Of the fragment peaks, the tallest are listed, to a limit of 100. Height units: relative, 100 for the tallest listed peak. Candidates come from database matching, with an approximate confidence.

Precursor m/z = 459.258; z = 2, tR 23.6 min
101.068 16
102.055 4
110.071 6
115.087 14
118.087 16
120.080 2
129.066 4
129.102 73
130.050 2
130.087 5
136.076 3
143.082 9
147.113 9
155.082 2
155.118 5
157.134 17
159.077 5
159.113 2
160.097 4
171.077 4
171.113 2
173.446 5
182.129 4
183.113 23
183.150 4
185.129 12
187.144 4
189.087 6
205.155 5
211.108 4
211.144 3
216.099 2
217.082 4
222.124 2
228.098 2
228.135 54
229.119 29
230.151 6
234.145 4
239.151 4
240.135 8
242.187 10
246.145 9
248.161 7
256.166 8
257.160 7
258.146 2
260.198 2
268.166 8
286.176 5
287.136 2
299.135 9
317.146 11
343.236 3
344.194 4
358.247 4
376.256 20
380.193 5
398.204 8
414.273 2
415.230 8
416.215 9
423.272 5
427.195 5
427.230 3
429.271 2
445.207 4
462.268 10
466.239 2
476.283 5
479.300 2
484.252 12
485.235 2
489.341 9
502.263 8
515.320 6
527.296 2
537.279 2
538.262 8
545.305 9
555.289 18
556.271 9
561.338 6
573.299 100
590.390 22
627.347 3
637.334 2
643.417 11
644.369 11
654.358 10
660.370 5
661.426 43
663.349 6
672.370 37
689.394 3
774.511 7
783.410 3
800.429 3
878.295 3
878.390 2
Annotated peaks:
y1 +V	118.087
y2 +Q	246.145
b2 +KQ	257.160
b3 +S	344.194
b4 +A	415.230
b5 +S	502.263
b6 +A	573.299
b7 +V	672.370
b8 +Q	800.429
y2-H2O	228.135
y2-NH3	229.119
b2-H2O	239.151
b2-NH3	240.135
b4-NH3	398.204
b5-H2O	484.252
b5-NH3	485.235
b6-H2O	555.289
b6-NH3	556.271
b7-H2O	654.358
a6	545.305
a7	644.369
int. SAV	258.146
int. QSA	287.136
int. SASA	317.146
Call: KQSASAVQV (firm)
Modifications: none
Calculated mass: 916.4978 Da
Bonds covered: 7 of 8
Taxon: Homo sapiens
Residues the ladder does not order: K1-Q2

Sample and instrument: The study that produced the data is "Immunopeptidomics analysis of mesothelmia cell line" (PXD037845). In terms of species, the sample is from Homo sapiens. The samples were not digested with a protease. Mass spectrometer: Orbitrap Fusion.